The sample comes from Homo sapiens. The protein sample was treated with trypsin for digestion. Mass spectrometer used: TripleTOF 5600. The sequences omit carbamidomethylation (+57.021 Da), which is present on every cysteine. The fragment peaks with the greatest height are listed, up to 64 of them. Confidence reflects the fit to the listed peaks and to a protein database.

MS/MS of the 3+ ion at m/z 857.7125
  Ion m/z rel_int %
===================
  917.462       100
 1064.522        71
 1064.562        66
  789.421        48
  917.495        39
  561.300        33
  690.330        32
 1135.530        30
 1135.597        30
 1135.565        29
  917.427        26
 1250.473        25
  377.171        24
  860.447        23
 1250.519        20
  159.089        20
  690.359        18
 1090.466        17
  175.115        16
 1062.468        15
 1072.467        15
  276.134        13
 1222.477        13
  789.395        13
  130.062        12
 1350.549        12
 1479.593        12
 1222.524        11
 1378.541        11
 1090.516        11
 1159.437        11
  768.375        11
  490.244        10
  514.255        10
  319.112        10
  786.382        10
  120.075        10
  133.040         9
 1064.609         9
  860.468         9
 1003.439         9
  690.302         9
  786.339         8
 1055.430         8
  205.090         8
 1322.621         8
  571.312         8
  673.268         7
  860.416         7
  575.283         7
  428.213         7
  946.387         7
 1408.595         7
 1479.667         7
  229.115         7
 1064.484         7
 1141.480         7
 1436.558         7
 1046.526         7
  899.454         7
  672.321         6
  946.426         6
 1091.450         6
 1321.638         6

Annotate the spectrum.
175.115 (y1) | 377.171 (y3) | 561.300 (y5) | 690.330 (y6) | 789.421 (y7) | 860.447 (y8) | 917.462 (y9) | 1064.522 (y10) | 1135.565 (y11) | 1321.638 (y12) | 514.255 (b4) | 786.382 (b7) | 946.387 (b8) | 1003.439 (b9) | 1090.466 (b10) | 1250.473 (b11) | 1436.558 (b12) | 1141.480 (b21++) | 672.321 (y6-H2O) | 899.454 (y9-H2O) | 1046.526 (y10-H2O) | 768.375 (b7-H2O) | 1072.467 (b10-H2O) | 1222.477 (a11) | 229.115 (int(VE)) | 276.134 (int(AFG)) | 133.040 (imm C(cam)) | 159.089 (imm W)

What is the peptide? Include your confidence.
  EIRDQGSCGSCWAFGAVEAISDR (confidence 99%)